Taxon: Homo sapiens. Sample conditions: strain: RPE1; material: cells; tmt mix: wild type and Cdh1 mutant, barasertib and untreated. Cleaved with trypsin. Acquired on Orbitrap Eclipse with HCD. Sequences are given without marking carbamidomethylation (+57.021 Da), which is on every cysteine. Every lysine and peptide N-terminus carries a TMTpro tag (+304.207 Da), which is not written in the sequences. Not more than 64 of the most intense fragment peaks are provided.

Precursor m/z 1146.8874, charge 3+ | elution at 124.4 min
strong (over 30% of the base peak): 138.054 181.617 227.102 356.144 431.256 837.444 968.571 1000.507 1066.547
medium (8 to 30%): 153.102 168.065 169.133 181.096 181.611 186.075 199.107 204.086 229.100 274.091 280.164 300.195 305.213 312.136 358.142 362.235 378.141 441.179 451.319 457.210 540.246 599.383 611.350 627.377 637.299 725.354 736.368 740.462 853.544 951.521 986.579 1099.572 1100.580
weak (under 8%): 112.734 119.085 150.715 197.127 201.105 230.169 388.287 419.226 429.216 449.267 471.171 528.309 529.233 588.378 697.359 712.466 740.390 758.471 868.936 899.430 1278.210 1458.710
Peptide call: GS[+79.9663]PVLLDPEELAPVT[+79.9663]PMEVYPECK
Certainty: almost certain, 99%
Molecular formula: C135[13C]14H240N28[15N]4O51P2S2
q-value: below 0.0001
Protein: Histone-lysine N-methyltransferase 2D (KMT2D, O14686)
Species: Homo sapiens
Assignments:
- 837.444: y4
- 431.256: b2-H3PO4
- 968.571: b7-H3PO4
- 1066.547: b7
- 1000.507: y5
- 356.144: internal PEE
- 227.102: internal PE
- 358.142: internal PME
- 611.350: y2
- 725.354: b4
- 378.141: internal PVT[+79.9663]
- 451.319: y1
- 951.521: b6
- 740.462: b5-H3PO4
- 627.377: b4-H3PO4
- 169.133: internal PV-CO
- 853.544: b6-H3PO4
- 362.235: b1
- 457.210: internal PMEV
- 229.100: internal PM
- 305.213: cleaved tag
- 1100.580: y6 isotope
- 199.107: internal PE-CO
- 1099.572: y6
- 471.171: internal DPEE
- 201.105: internal PM-CO
- 419.226: y4 2+
- 697.359: a4
- 197.127: internal PV
- 528.309: b3-H3PO4
- 740.390: y3
- 529.233: b2